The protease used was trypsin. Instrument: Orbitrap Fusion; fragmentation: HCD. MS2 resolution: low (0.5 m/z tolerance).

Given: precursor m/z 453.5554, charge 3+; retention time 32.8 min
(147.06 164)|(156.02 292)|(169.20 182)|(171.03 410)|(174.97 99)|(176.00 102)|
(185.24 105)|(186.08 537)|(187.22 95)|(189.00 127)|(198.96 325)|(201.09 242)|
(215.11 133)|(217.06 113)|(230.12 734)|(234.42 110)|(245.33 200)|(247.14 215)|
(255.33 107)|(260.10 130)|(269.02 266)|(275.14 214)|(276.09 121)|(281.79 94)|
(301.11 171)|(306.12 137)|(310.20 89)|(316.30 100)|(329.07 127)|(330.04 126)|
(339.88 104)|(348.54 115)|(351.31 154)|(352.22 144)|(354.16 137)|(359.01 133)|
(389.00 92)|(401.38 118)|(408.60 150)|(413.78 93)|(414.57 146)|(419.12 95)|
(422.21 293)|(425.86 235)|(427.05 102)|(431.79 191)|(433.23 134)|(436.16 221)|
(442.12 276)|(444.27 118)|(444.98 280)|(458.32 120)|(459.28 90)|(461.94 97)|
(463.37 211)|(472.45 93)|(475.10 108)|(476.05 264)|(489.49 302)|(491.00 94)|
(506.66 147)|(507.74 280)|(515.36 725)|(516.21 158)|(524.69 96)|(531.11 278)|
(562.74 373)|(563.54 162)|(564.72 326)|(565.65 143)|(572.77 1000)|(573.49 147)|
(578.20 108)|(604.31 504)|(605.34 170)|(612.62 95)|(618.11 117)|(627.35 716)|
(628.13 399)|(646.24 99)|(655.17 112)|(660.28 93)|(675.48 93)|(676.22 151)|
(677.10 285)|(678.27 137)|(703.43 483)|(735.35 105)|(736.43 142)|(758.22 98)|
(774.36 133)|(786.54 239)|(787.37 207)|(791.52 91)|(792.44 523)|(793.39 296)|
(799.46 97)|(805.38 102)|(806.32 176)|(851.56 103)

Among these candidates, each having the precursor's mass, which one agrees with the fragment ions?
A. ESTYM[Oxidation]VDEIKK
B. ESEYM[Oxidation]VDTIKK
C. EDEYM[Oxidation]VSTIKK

Candidate B, ESEYM[Oxidation]VDTIKK.

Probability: 99%
Peaks accounted for:
mz,ion
147.06,y1
275.14,y2
489.49,y4
604.31,y5
703.43,y6
425.86,y7^2
217.06,b2
605.34,y5 13C